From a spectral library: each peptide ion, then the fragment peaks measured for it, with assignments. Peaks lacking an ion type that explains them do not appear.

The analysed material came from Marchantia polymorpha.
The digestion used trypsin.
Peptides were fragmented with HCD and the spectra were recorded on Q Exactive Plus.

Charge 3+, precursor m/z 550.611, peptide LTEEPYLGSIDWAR
picco 102.055 int. 44 [immonium E]
picco 117.066 int. 31 [int. GS-CO]
picco 136.075 int. 530 [immonium Y]
picco 143.118 int. 32 [int. LG-CO]
picco 145.060 int. 47 [int. GS]
picco 159.092 int. 65 [immonium W]
picco 171.112 int. 57 [int. LG]
picco 173.128 int. 139 [int. SI-CO]
picco 175.119 int. 227 [y_1]
picco 187.143 int. 179 [a_2]
picco 197.128 int. 83 [b_2-H2O]
picco 201.122 int. 63 [int. SI]
picco 203.102 int. 58 [int. TE-CO]
picco 213.087 int. 45 [int. TE-H2O]
picco 215.139 int. 175 [b_2]
picco 227.102 int. 30 [int. EP]
picco 231.095 int. 90 [int. TE]
picco 233.128 int. 196 [int. PY-CO]
picco 240.134 int. 55 [int. LGS-H2O]
picco 246.156 int. 80 [y_2]
picco 258.144 int. 37 [int. LGS]
picco 259.092 int. 86 [int. EE]
picco 261.123 int. 222 [int. PY]
picco 326.170 int. 74 [b_3-H2O]
picco 330.676 int. 46 [y_5^2+]
picco 338.134 int. 36 [int. EEP-H2O]
picco 356.144 int. 106 [int. EEP]
picco 360.140 int. 81 [int. TEE]
picco 374.207 int. 118 [int. PYL]
picco 393.697 int. 32 [y_7-H2O^2+]
picco 415.205 int. 40 [y_3-NH3]
picco 432.234 int. 505 [y_3]
picco 455.210 int. 53 [b_4-H2O]
picco 473.224 int. 165 [b_4]
picco 547.261 int. 733 [y_4]
picco 570.274 int. 121 [b_5]
picco 580.296 int. 79 [y_10-H2O^2+]
picco 589.306 int. 33 [y_10^2+]
picco 660.344 int. 227 [y_5]
picco 705.344 int. 58 [a_6]
picco 715.331 int. 91 [b_6-H2O]
picco 733.338 int. 298 [b_6]
picco 747.376 int. 226 [y_6]
picco 786.384 int. 160 [y_7-H2O]
picco 804.398 int. 999 [y_7]
picco 899.466 int. 76 [y_8-H2O]
picco 903.438 int. 32 [b_8]
picco 917.482 int. 162 [y_8]
picco 1080.537 int. 34 [y_9]
Reliability: 0.99

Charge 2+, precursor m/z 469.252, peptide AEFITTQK
picco 101.072 int. 82 [immonium Q]
picco 102.055 int. 315 [immonium E]
picco 120.081 int. 612 [immonium F]
picco 129.102 int. 205 [y_1-H2O]
picco 130.086 int. 60 [y_1-NH3]
picco 147.113 int. 159 [y_1]
picco 173.092 int. 999 [a_2]
picco 201.087 int. 627 [b_2]
picco 257.160 int. 54 [y_2-H2O]
picco 258.144 int. 124 [y_2-NH3]
picco 275.171 int. 114 [y_2]
picco 348.155 int. 115 [b_3]
picco 376.219 int. 167 [y_3]
picco 460.235 int. 57 [y_4-NH3]
picco 477.266 int. 543 [y_4]
picco 590.349 int. 288 [y_5]
picco 737.418 int. 591 [y_6]
Reliability: 0.99

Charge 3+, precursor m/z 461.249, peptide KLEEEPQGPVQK
picco 101.071 int. 290 [immonium Q]
picco 102.055 int. 356 [immonium E]
picco 129.102 int. 905 [y_1-H2O]
picco 130.086 int. 243 [y_1-NH3]
picco 147.112 int. 424 [y_1]
picco 236.150 int. 191 [y_4^2+]
picco 254.149 int. 123 [int. GPV]
picco 257.160 int. 197 [y_2-H2O]
picco 258.143 int. 385 [y_2-NH3]
picco 264.658 int. 110 [y_5^2+]
picco 275.171 int. 188 [y_2]
picco 353.218 int. 119 [b_3-H2O]
picco 368.701 int. 202 [y_7-NH3^2+]
picco 371.228 int. 117 [b_3]
picco 374.238 int. 141 [y_3]
picco 377.215 int. 339 [y_7^2+]
picco 382.205 int. 176 [int. QGPV]
picco 471.291 int. 356 [y_4]
picco 482.260 int. 153 [b_4-H2O]
picco 500.273 int. 197 [b_4]
picco 528.312 int. 999 [y_5]
picco 601.315 int. 118 [a_5]
picco 611.301 int. 298 [b_5-H2O]
picco 629.312 int. 665 [b_5]
picco 639.344 int. 357 [y_6-NH3]
picco 656.369 int. 106 [y_6]
picco 726.370 int. 109 [b_6]
Reliability: 0.99

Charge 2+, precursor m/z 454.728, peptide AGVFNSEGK
picco 101.071 int. 80 [a_2]
picco 102.055 int. 76 [immonium E]
picco 120.081 int. 283 [immonium F]
picco 129.066 int. 137 [b_2]
picco 129.102 int. 327 [y_1-H2O]
picco 130.086 int. 79 [y_1-NH3]
picco 147.113 int. 164 [y_1]
picco 157.097 int. 55 [int. GV]
picco 186.124 int. 45 [y_2-H2O]
picco 187.107 int. 30 [y_2-NH3]
picco 200.140 int. 37 [a_3]
picco 202.083 int. 32 [int. NS]
picco 204.134 int. 212 [y_2]
picco 219.149 int. 111 [int. VF-CO]
picco 228.134 int. 187 [b_3]
picco 247.144 int. 37 [int. VF]
picco 262.118 int. 73 [int. FN]
picco 315.166 int. 72 [y_3-H2O]
picco 333.178 int. 66 [y_3]
picco 341.164 int. 34 [y_6^2+]
picco 420.209 int. 199 [y_4]
picco 517.224 int. 50 [y_5-NH3]
picco 534.251 int. 382 [y_5]
picco 664.300 int. 56 [y_6-NH3]
picco 681.320 int. 999 [y_6]
picco 780.385 int. 92 [y_7]
picco 837.407 int. 179 [y_8]
Reliability: 0.99

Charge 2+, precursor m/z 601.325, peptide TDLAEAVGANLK
picco 101.071 int. 465 [int. GA-CO]
picco 129.066 int. 235 [int. GA]
picco 129.102 int. 252 [y_1-H2O]
picco 130.086 int. 141 [y_1-NH3]
picco 147.113 int. 227 [y_1]
picco 157.133 int. 137 [int. LA-CO]
picco 185.128 int. 238 [int. LA]
picco 189.087 int. 256 [a_2]
picco 200.139 int. 258 [int. NL-CO]
picco 201.086 int. 177 [int. AE]
picco 217.081 int. 999 [b_2]
picco 228.135 int. 161 [int. NL]
picco 243.107 int. 101 [int. GAN]
picco 260.195 int. 119 [y_2]
picco 272.123 int. 96 [int. AEA]
picco 300.156 int. 83 [int. DLA]
picco 302.169 int. 76 [a_3]
picco 328.189 int. 136 [y_7-NH3^2+]
picco 330.165 int. 719 [b_3]
picco 356.191 int. 180 [int. GANL]
picco 374.238 int. 155 [y_3]
picco 383.191 int. 84 [b_4-H2O]
picco 401.202 int. 210 [b_4]
picco 445.274 int. 140 [y_4]
picco 502.299 int. 745 [y_5]
picco 583.276 int. 96 [b_6-H2O]
picco 672.402 int. 844 [y_7]
picco 783.434 int. 130 [y_8-H2O]
picco 801.446 int. 943 [y_8]
picco 872.482 int. 937 [y_9]
picco 985.566 int. 291 [y_10]
Reliability: 0.99